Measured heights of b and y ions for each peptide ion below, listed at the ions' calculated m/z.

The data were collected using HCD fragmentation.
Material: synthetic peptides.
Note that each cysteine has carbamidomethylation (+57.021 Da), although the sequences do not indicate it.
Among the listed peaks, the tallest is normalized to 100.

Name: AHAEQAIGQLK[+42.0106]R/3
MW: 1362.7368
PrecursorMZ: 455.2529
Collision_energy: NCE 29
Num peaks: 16
175.12 11 y1
209.10 7 b2
229.66 2 y3^2
269.12 6 b5^2
280.14 8 b3
304.64 6 b6^2
345.22 17 y2
409.18 6 b4
458.31 30 y3
537.24 25 b5
586.37 15 y4
608.28 75 b6
643.39 100 y5
721.36 8 b7
756.47 6 y6
906.44 2 b9

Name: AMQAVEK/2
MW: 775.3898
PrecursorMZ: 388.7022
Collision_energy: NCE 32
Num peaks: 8
147.11 100 y1
203.08 10 b2
276.16 57 y2
331.14 16 b3
375.22 38 y3
446.26 57 y4
574.32 66 y5
705.36 14 y6

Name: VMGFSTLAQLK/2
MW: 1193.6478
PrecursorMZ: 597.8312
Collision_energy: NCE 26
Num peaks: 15
147.11 2 y1
231.12 32 b2
260.20 3 y2
288.14 15 b3
388.26 3 y3
435.21 4 b4
454.27 1 y8^2
459.29 8 y4
548.30 12 y10^2
572.38 5 y5
673.42 10 y6
760.46 36 y7
907.52 10 y8
964.55 100 y9
1095.59 11 y10

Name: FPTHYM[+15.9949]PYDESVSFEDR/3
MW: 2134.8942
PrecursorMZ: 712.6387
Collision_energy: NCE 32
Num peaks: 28
175.12 20 y1
245.13 2 b2
290.15 15 y2
323.65 3 b5^2
397.17 12 b6^2
419.19 11 y3
420.20 2 y7^2
445.70 3 b7^2
483.24 5 b4
527.23 2 b8^2
566.26 23 y4
584.74 13 b9^2
649.26 3 b10^2
653.29 100 y5
672.29 4 y11^2
692.78 2 b11^2
752.36 25 y6
793.33 39 b6
839.39 32 y7
890.39 1 b7
968.43 17 y8
1053.45 6 b8
1083.46 26 y9
1168.48 4 b9
1246.52 3 y10
1297.52 2 b10
1343.57 4 y11
1384.55 3 b11

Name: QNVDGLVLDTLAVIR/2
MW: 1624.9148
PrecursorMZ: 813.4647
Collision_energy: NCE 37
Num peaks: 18
175.12 27 y1
243.11 42 b2
288.20 12 y2
342.18 10 b3
387.27 10 y3
458.31 14 y4
514.23 1 b5
571.39 9 y5
627.31 3 b6
672.44 81 y6
787.47 46 y7
900.55 100 y8
999.62 97 y9
1112.70 18 y10
1169.73 65 y11
1284.75 63 y12
1383.82 24 y13
1497.86 3 y14